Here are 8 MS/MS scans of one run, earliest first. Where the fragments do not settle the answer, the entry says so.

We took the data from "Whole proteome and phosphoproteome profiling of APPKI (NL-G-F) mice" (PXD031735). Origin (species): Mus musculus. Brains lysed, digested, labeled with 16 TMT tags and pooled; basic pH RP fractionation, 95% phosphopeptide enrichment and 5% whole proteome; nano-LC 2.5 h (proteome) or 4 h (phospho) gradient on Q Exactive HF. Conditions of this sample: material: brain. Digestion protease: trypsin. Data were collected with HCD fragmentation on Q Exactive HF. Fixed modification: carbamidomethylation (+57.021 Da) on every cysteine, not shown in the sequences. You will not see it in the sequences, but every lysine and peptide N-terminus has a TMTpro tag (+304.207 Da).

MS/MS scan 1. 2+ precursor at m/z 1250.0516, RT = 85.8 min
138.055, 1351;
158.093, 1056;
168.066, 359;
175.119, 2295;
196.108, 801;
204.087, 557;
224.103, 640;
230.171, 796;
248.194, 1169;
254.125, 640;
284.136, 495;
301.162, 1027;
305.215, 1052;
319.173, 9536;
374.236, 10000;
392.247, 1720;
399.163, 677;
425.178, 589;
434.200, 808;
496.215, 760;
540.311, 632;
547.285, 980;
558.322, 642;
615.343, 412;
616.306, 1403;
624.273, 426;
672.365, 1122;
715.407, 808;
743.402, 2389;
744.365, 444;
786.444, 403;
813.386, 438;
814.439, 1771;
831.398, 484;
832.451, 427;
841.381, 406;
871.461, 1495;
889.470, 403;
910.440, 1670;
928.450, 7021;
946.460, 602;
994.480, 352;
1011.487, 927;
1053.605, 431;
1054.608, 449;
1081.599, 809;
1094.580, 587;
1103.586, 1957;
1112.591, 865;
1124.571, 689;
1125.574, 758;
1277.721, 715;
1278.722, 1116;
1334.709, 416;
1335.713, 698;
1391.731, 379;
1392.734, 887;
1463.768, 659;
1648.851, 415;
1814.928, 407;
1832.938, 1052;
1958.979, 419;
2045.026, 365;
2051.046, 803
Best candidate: SPS[+79.9663]GGAAGPLLT[+79.9663]PSQS[+79.9663]LDGSR
Confidence in the match: medium, 75%
Alternatives: S[+79.9663]PSGGAAGPLLT[+79.9663]PSQS[+79.9663]LDGSR (very low, 20%)
The fragments leave the site open.
Fragment ions (top candidate):
mz,ion
158.093,y1-NH3
175.119,y1
301.162,y3-H2O
305.215,intact tag
319.173,y3
392.247,b1
434.200,y4
547.285,y5
558.322,b3-H3PO4
615.343,b4-H3PO4
616.306,y6-H3PO4
672.365,b5-H3PO4
743.402,b6-H3PO4
744.365,y7-H3PO4
813.386,a6
814.439,b7-H3PO4
831.398,y8-H3PO4
841.381,b6
871.461,b8-H3PO4
928.450,y9-H3PO4
1081.599,b10-H3PO4

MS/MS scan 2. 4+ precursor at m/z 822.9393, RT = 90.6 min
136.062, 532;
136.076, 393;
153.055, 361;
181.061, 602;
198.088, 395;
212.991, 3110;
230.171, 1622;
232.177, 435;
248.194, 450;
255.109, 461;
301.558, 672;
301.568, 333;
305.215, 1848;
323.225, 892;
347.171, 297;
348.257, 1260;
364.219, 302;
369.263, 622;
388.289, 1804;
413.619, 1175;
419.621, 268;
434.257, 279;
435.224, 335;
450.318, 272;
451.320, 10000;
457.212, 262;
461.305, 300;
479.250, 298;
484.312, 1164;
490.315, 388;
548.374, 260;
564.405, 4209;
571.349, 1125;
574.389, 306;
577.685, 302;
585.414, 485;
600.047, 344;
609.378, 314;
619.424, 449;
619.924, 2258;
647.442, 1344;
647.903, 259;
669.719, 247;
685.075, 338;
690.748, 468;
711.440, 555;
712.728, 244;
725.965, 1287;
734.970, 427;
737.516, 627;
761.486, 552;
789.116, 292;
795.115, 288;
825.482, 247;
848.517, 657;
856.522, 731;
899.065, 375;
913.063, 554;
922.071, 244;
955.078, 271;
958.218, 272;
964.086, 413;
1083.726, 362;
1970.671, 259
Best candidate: KKS[+79.9663]PDFNLTGSQS[+79.9663]NM[+15.9949]LK picked at isotope +1
Confidence in the match: very low, 35%
Alternatives: KKS[+79.9663]PDFNLTGS[+79.9663]QSNM[+15.9949]LK picked at isotope +1 (very low, 35%); KKS[+79.9663]PDFNLT[+79.9663]GSQSNM[+15.9949]LK picked at isotope +1 (very low, 20%)
The fragments leave the site open.
Fragment ions (top candidate):
mz,ion
305.215,intact tag
369.263,b1++
451.320,y1
564.405,y2
585.414,b2++
619.924,b3-H3PO4++
647.442,y3-CH4SO
711.440,y3
725.965,b5-H3PO4++
737.516,b1
761.486,y4-CH4SO
825.482,y4
856.522,b7-H3PO4++
913.063,b8-H3PO4++

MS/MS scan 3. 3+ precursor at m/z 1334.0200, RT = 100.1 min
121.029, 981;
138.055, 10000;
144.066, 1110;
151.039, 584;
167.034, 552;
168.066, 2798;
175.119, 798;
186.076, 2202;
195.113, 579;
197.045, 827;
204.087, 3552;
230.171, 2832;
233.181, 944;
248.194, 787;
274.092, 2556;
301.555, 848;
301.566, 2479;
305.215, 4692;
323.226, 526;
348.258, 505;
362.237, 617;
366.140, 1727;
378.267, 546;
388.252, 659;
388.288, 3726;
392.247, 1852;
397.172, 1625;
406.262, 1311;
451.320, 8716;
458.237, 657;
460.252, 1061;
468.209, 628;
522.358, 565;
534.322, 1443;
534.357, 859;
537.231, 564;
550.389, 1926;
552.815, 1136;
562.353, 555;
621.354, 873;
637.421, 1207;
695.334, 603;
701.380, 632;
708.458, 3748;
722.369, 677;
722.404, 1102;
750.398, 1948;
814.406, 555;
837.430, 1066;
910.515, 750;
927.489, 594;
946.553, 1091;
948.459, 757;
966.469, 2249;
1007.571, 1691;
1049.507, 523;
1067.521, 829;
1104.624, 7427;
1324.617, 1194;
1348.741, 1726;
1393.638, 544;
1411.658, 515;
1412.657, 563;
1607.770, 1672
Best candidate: TQSESETQESLT[+79.9663]PSEVTKPFPPSDASVK picked at isotope +1
Confidence in the match: medium, 75%
Alternatives: TQSESETQESLTPS[+79.9663]EVTKPFPPSDASVK picked at isotope +1 (very low, 10%); TQSESETQESLTPSEVT[+79.9663]KPFPPSDASVK picked at isotope +1 (very low, 5%)
The fragments leave the site open.
Fragment ions (top candidate):
mz,ion
195.113,int. PP
305.215,intact tag
378.267,a1
397.172,int. PPSD
406.262,b1
451.320,y1
468.209,int. PPSDA
534.322,b2
534.357,int. TK
550.389,y2
552.815,y8++
621.354,b3
637.421,y3
708.458,y4
722.404,a4
750.398,b4
837.430,b5
910.515,y6
946.553,int. PSEVTK
948.459,b6-H2O
966.469,b6
1007.571,y7
1049.507,b7-H2O
1067.521,b7
1104.624,y8
1324.617,b9
1348.741,y10
1393.638,b10-H2O
1411.658,b10
1412.657,b10 M+1
1607.770,b12-H3PO4

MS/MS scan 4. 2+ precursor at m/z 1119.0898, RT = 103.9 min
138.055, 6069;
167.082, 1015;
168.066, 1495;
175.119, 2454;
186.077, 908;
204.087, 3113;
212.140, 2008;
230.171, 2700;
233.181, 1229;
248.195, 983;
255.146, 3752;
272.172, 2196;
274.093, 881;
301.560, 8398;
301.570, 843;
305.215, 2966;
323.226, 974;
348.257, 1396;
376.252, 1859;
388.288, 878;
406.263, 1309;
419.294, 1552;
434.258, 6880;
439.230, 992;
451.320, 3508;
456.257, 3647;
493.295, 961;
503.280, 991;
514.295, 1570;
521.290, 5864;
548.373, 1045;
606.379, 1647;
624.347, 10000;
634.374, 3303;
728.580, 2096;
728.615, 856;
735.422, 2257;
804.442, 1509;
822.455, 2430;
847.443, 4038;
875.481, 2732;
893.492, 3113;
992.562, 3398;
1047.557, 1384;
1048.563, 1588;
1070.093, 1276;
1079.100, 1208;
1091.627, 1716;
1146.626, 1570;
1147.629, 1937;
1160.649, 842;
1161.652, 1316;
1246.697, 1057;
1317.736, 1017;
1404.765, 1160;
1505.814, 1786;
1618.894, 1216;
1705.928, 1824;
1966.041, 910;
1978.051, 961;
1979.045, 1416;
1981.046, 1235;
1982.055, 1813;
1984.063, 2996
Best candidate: ESITSAVVSLPGS[+79.9663]PAPSPR picked at isotope +1
Confidence in the match: high, 99%
Alternatives: none
PTMs: phosphorylation on S13
Share of listed intensity explained: 54%
Cleavages seen: 12 of 18
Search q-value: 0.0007
Residues whose order the peaks leave open: S9-S13, P14-A15, P16-S17
Fragment ions:
mz,ion
175.119,y1
255.146,y2-NH3
272.172,y2
305.215,intact tag
406.263,a1
434.258,b1
439.230,y4-NH3
456.257,y4
493.295,a2
503.280,b2-H2O
521.290,b2
606.379,a3
624.347,y6
634.374,b3
735.422,b4
804.442,b5-H2O
822.455,b5
847.443,y9-H3PO4
875.481,b6-H2O
893.492,b6
992.562,b7
1047.557,y11-H3PO4
1048.563,y11-H3PO4 M+1
1091.627,b8
1146.626,y12-H3PO4
1147.629,y12-H3PO4 M+1
1160.649,b9-H2O
1161.652,b9-H2O M+1

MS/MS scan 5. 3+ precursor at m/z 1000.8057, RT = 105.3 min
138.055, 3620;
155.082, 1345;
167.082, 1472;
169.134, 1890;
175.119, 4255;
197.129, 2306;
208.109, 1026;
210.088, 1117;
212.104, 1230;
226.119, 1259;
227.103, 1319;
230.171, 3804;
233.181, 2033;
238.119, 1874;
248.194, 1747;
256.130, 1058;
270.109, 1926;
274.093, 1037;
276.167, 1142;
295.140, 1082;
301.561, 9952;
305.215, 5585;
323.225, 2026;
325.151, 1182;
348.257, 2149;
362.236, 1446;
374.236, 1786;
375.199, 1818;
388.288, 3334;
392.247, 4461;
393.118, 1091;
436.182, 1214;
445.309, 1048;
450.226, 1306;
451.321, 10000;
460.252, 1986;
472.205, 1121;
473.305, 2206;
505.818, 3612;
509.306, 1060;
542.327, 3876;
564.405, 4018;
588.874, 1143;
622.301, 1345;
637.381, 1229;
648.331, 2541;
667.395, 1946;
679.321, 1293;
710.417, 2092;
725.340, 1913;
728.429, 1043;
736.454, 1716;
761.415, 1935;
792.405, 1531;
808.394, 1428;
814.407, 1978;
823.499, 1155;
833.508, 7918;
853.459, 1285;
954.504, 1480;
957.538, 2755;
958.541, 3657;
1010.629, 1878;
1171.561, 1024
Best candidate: SDDGLS[+79.9663]AASS[+79.9663]PEPGTSELPGDLK picked at isotope +2
Confidence in the match: low, 45%
Alternatives: SDDGLS[+79.9663]AAS[+79.9663]SPEPGTSELPGDLK picked at isotope +2 (very low, 15%); SDDGLS[+79.9663]AASSPEPGTS[+79.9663]ELPGDLK picked at isotope +2 (very low, 10%); SDDGLS[+79.9663]AASSPEPGT[+79.9663]SELPGDLK picked at isotope +2 (very low, 5%); another sequence or form (very low, 25%)
The fragments leave the site open.
Fragment ions (top candidate):
mz,ion
238.119,int. PGT-H2O
256.130,int. PGT
270.109,int. PGD
305.215,intact tag
392.247,b1
451.321,y1
472.205,int. PGTSE
564.405,y2
622.301,b3
679.321,b4
736.454,y4
792.405,b5
833.508,y5

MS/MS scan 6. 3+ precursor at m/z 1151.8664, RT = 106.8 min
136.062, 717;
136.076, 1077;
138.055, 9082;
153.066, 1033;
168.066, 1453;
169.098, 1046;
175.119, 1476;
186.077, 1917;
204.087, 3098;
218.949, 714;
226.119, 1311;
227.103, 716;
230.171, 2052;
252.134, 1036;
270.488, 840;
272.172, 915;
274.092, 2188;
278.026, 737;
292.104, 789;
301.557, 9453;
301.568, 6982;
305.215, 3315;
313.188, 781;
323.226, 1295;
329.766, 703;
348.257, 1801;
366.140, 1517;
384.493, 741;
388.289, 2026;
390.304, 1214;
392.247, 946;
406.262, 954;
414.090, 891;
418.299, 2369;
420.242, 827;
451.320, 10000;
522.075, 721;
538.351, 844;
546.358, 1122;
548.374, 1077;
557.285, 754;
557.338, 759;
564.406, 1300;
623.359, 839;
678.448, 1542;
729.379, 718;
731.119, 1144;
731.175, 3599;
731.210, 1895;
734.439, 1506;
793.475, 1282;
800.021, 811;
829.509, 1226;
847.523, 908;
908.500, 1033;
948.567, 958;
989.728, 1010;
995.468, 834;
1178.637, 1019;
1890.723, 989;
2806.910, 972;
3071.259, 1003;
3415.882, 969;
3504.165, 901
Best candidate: IQTSLTS[+79.9663]AS[+79.9663]LGSADENSM[+15.9949]AQADDNLK picked at isotope +2
Confidence in the match: very low, 30%
Alternatives: IQTSLTS[+79.9663]ASLGS[+79.9663]ADENSM[+15.9949]AQADDNLK picked at isotope +2 (very low, 20%); IQTSLTS[+79.9663]AS[+79.9663]LGSADEN[+0.9840]SM[+15.9949]AQADDNLK picked at isotope +1 (very low, 15%); IQTSLTS[+79.9663]ASLGSADENS[+79.9663]M[+15.9949]AQADDNLK picked at isotope +2 (very low, 15%); another sequence or form (very low, 20%)
Fragment ions (top candidate):
mz,ion
305.215,intact tag
390.304,a1
418.299,b1
451.320,y1
546.358,b2
564.406,y2
678.448,y3
734.439,b4
793.475,y4
829.509,b5-H2O
847.523,b5
908.500,y5
948.567,b6
1178.637,y8

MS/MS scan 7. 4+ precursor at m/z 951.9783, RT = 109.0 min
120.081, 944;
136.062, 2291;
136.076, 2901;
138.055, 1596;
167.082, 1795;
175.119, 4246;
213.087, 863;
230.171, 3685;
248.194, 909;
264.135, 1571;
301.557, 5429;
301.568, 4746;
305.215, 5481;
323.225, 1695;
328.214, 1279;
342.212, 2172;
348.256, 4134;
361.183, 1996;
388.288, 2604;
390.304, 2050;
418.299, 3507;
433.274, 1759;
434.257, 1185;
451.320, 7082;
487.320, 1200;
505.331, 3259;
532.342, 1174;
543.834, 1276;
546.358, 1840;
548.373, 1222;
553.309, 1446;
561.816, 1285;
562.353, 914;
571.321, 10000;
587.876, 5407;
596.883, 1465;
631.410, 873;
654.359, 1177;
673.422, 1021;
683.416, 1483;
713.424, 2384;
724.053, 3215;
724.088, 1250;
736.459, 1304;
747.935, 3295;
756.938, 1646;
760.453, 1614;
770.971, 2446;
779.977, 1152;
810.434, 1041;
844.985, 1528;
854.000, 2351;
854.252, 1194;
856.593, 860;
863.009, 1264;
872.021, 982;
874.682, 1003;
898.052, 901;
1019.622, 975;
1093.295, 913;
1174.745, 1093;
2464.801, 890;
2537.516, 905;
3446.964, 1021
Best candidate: LSPAKS[+79.9663]PSLS[+79.9663]PS[+79.9663]PPSPIEKT[+79.9663]PLGER
Confidence in the match: medium, 75%
Alternatives: LSPAKS[+79.9663]PSLSPS[+79.9663]PPS[+79.9663]PIEKT[+79.9663]PLGER (very low, 5%); LSPAKSPS[+79.9663]LS[+79.9663]PS[+79.9663]PPSPIEKT[+79.9663]PLGER (very low, 5%)
The fragments leave the site open.
Fragment ions (top candidate):
mz,ion
175.119,y1
305.215,intact tag
361.183,y3
390.304,a1
418.299,b1
487.320,b2-H2O
505.331,b2
543.834,y7-H3PO4++
553.309,y5-H2O
571.321,y5
587.876,b6-H3PO4++
654.359,y6-H3PO4
673.422,b4
713.424,y10-H3PO4++
736.459,b9-H3PO4++
756.938,y11-H3PO4++
854.000,y13-H3PO4++
1174.745,b6-H3PO4

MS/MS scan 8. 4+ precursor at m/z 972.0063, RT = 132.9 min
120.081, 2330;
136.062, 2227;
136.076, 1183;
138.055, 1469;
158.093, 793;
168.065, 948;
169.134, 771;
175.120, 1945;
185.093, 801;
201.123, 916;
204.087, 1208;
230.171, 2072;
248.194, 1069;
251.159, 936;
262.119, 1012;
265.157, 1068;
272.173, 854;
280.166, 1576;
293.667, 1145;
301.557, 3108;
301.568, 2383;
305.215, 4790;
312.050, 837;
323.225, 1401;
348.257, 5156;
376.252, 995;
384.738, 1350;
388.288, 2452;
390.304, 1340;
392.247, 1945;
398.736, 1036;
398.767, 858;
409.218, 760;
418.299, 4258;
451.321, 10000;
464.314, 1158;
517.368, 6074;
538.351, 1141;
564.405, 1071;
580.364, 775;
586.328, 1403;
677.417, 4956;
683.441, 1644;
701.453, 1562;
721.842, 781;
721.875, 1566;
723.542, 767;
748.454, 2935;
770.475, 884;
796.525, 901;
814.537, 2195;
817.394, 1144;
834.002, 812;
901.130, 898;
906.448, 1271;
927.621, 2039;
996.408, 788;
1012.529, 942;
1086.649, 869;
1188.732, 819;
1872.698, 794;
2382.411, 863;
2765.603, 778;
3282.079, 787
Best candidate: IVPSLLFNLQHVEEAESRS[+79.9663]PS[+79.9663]PLQAPEK picked at isotope +1
Confidence in the match: low, 55%
Alternatives: IVPSLLFNLQHVEEAES[+79.9663]RS[+79.9663]PSPLQAPEK picked at isotope +1 (very low, 20%); IVPSLLFNLQHVEEAES[+79.9663]RSPS[+79.9663]PLQAPEK picked at isotope +1 (very low, 15%)
The fragments leave the site open.
Fragment ions (top candidate):
mz,ion
120.081,immonium F
305.215,intact tag
390.304,a1
418.299,b1
451.321,y1
517.368,b2
580.364,y2
677.417,y3
683.441,b4-H2O
701.453,b4
748.454,y4
796.525,b5-H2O
814.537,b5
927.621,b6
1086.649,y7
1188.732,b8